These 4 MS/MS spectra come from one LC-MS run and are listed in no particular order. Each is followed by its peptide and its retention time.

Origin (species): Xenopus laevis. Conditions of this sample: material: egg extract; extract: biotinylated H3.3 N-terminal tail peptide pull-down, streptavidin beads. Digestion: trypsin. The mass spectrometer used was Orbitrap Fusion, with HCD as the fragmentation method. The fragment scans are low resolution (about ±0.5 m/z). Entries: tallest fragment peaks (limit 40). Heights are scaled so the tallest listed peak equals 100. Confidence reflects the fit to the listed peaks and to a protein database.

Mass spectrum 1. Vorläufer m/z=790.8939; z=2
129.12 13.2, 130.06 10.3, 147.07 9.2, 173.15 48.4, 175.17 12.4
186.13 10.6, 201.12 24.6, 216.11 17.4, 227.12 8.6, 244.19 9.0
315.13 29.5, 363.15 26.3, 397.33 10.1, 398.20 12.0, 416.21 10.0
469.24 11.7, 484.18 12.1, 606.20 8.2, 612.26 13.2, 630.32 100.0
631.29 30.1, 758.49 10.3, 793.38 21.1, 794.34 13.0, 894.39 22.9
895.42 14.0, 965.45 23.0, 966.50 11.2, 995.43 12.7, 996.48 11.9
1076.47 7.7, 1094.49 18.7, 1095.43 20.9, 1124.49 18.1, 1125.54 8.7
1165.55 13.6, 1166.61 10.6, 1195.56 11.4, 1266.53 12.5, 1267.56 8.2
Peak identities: 147.07 y1 +K | 363.15 y3 +TD | 630.32 y6 +PGI | 793.38 y7 +Y | 397.33 y7^2+ | 894.39 y8 +T | 965.45 y9 +A | 1094.49 y10 +E | 1165.55 y11 +A | 1266.53 y12 +T | 201.12 b2 +SI | 315.13 b3 +N | 416.21 b4 +T | 129.12 y1-18 | 612.26 y6-18 | 1076.47 y10-18 | 398.20 b4-18 | 469.24 b5-18 | 173.15 a2 | 631.29 y6 isotope | 794.34 y7 isotope | 895.42 y8 isotope | 966.50 y9 isotope | 1166.61 y11 isotope | 1267.56 y12 isotope
Interpretation: SINTAEATYPGITDK (confidence 0.99)
RT: 38.4 min

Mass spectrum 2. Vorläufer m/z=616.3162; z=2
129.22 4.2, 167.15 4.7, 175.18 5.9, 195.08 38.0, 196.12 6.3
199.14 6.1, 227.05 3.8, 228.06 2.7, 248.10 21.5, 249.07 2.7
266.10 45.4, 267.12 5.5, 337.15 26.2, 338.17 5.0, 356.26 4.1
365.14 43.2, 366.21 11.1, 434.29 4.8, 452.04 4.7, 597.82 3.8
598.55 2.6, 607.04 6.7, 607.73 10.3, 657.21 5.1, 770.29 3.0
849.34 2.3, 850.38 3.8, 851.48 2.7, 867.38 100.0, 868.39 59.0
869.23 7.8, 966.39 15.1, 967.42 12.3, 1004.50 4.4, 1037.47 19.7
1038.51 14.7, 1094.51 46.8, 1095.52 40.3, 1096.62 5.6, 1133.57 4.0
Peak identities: 175.18 y1 +R | 657.21 y5 | 770.29 y6 +L | 867.38 y7 +P | 966.39 y8 +V | 1037.47 y9 +A | 1094.51 y10 +G | 195.08 b2 +HG | 266.10 b3 +A | 365.14 b4 +V | 849.34 y7-18 | 850.38 y7-17 | 248.10 b3-18 | 167.15 a2 | 337.15 a4 | 366.21 b4 isotope | 851.48 y7-17 isotope | 868.39 y7 isotope | 1038.51 y9 isotope | 1095.52 y10 isotope
Interpretation: HGAVPLSTYMR (confidence 0.99)
RT: 26.0 min

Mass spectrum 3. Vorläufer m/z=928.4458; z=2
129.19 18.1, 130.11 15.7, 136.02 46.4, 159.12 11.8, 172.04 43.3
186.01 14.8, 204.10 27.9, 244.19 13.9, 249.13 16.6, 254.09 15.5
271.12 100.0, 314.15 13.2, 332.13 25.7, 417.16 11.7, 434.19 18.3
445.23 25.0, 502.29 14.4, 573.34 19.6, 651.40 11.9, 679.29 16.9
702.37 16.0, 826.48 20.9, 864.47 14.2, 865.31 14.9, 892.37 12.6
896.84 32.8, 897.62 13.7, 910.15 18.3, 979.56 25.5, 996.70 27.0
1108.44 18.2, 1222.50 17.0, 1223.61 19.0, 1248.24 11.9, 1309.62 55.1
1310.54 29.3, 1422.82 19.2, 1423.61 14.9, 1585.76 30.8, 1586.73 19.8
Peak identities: 204.10 y2 +GK | 332.13 y3 +Q | 445.23 y4 +L | 573.34 y5 +Q | 702.37 y6 +E | 865.31 y7 +Y | 979.56 y8 +N | 1108.44 y9 +E | 1222.50 y10 +N | 1309.62 y11 +S | 1422.82 y12 +L | 1585.76 y13 +Y | 172.04 b2 +NG | 271.12 b3 +V | 434.19 b4 +Y | 129.19 y1-18 | 186.01 y2-18 | 314.15 y3-18 | 254.09 b3-17 | 417.16 b4-17 | 136.02 immonium Y | 1310.54 y11 isotope | 1586.73 y13 isotope
Interpretation: NGVYLSNENYEQLQGK (confidence 0.99)
RT: 43.0 min

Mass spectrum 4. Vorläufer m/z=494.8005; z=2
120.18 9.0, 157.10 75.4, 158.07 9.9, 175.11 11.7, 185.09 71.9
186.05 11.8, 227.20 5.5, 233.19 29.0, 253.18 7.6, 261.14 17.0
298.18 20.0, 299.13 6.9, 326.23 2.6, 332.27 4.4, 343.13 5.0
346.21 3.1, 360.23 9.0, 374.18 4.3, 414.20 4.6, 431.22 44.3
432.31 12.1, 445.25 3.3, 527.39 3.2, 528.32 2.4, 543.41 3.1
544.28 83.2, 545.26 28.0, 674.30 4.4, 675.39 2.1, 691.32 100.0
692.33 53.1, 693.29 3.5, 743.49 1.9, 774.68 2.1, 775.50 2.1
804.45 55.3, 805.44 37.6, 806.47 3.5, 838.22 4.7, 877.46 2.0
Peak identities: 175.11 y1 +R | 360.23 y3 +NA | 431.22 y4 +A | 544.28 y5 +L | 691.32 y6 +F | 346.21 y6^2+ | 804.45 y7 +L | 185.09 b2 +AL | 298.18 b3 +L | 445.25 b4 +F | 743.49 b7 +LAN | 343.13 y3-17 | 414.20 y4-17 | 527.39 y5-17 | 674.30 y6-17 | 157.10 a2 or y1-18 | 120.18 immonium F | 432.31 y4 isotope | 545.26 y5 isotope | 675.39 y6-17 isotope | 692.33 y6 isotope
Interpretation: ALLFLANAR (confidence 0.99)
RT: 58.8 min